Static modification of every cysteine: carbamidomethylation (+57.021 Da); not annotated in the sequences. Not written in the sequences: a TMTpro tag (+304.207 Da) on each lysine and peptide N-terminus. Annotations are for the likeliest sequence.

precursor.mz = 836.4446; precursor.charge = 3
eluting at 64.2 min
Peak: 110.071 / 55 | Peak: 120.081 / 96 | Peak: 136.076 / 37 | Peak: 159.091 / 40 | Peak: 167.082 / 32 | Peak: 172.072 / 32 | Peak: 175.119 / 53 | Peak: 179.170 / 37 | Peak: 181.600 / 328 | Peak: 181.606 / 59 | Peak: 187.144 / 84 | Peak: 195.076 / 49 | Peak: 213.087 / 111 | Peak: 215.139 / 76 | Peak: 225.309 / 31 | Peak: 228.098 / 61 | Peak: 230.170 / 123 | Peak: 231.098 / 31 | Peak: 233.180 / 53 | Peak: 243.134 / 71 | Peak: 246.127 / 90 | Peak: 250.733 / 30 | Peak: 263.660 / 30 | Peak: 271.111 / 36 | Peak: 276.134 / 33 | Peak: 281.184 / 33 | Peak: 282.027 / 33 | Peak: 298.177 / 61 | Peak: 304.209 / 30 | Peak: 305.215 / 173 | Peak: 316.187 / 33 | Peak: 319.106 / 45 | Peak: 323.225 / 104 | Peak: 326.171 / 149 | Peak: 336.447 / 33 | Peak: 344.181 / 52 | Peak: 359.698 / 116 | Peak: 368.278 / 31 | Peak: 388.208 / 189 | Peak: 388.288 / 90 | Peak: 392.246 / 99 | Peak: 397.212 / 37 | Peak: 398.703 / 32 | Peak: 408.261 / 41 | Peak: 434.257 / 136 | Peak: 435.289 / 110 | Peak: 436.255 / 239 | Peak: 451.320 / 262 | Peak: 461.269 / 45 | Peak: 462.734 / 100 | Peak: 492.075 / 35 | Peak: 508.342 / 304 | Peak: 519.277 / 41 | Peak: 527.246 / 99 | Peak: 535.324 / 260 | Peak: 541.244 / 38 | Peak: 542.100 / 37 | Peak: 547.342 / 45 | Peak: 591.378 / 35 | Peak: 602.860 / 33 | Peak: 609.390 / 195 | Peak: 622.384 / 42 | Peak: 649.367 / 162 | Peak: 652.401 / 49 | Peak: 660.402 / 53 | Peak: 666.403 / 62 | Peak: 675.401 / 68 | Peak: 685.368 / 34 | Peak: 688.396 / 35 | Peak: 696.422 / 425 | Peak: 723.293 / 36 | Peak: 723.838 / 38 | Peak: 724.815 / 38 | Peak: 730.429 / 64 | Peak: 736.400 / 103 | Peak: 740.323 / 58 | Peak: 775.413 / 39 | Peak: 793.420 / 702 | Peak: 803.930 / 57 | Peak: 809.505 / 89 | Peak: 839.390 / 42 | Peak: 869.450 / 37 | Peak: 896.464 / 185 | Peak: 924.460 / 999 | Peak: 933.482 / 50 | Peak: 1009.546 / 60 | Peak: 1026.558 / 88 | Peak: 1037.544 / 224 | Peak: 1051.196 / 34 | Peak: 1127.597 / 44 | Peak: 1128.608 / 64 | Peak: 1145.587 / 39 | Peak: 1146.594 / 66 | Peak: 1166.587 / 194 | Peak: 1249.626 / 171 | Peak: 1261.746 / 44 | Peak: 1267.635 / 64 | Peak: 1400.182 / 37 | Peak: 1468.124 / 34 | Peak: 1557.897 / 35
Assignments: 451.320 [y(1)]; 508.342 [y(2)]; 609.390 [y(3)]; 696.422 [y(4)]; 809.505 [y(5)]; 1026.558 [y(7)]; 1127.597 [y(8)]; 436.255 [b(1)]; 535.324 [b(2)]; 649.367 [b(3)]; 736.400 [b(4)]; 793.420 [b(5)]; 924.460 [b(6)]; 1037.544 [b(7)]; 1166.587 [b(8)]; 1267.635 [b(9)]; 591.378 [y(3)-H2O]; 775.413 [b(5)-H2O]; 1249.626 [b(9)-H2O]; 408.261 [a(1)]; 896.464 [a(6)]; 1009.546 [a(7)]; 187.144 [internal-TI-CO]; 213.087 [internal-ET-H2O]; 215.139 [internal-TI]; 231.098 [internal-ET]; 243.134 [internal-LE]; 298.177 [internal-TIT-H2O]; 316.187 [internal-TIT]; 319.106 [internal-TGC]; 326.171 [internal-LET-H2O]; 344.181 [internal-LET]; 305.215 [cleaved tag]
Peptide candidates:
* MVNSGMLETITGCISTGK - 99%
Mods: only the fixed ones
Molecular formula: C93[13C]14H185N23[15N]4O34S3
Share of listed intensity explained: 59%
Bonds covered: 16 of 17
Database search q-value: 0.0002
Organism: Mus musculus
Precursor neutral mass: 2506.312 Da
Order not shown by the fragments: G12-C13

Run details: The specimen is from Mus musculus. Sample conditions: multiplex: pooled TMTpro-16plex channels of mixed experimental conditions. The enzyme used for digestion was trypsin. Instrument used: Orbitrap Eclipse. Fragmentation used: HCD.